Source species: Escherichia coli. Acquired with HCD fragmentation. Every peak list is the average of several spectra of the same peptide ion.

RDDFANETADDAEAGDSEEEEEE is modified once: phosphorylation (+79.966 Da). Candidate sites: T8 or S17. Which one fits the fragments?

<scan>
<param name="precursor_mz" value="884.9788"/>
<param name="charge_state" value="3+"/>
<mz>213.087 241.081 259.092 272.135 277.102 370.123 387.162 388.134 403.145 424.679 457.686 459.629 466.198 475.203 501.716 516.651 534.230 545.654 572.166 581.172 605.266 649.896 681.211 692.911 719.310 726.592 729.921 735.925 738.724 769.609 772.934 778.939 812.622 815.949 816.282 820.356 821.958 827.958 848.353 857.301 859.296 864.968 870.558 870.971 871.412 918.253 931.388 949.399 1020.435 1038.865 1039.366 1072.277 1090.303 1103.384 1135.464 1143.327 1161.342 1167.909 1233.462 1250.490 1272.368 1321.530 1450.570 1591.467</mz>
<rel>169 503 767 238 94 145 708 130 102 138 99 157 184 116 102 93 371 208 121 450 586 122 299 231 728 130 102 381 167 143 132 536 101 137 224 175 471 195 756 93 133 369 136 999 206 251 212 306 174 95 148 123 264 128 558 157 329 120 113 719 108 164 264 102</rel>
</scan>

What is seen for b8+ at 949.399, b10+ at 1135.464 and b11+ at 1250.490 fits S17 and does not fit T8. The site of modification is S17; the peptide is RDDFANETADDAEAGDS[+79.9663]EEEEEE.

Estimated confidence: very high
Peak assignments: 277.102 (y2+), 272.135 (b2+), 387.162 (b3+), 534.230 (b4+), 605.266 (b5+), 719.310 (b6+), 848.353 (b7+), 424.679 (b7++), 949.399 (b8+), 475.203 (b8++), 1020.435 (b9+), 1135.464 (b10+), 1250.490 (b11+), 1321.530 (b12+), 1450.570 (b13+), 259.092 (y2-H2O+), 388.134 (y3-H2O+), 931.388 (b8-H2O+), 466.198 (b8-H2O++), 501.716 (b9-H2O++), 1233.462 (b11-NH3+), 820.356 (a7+), 403.145 (int TADD)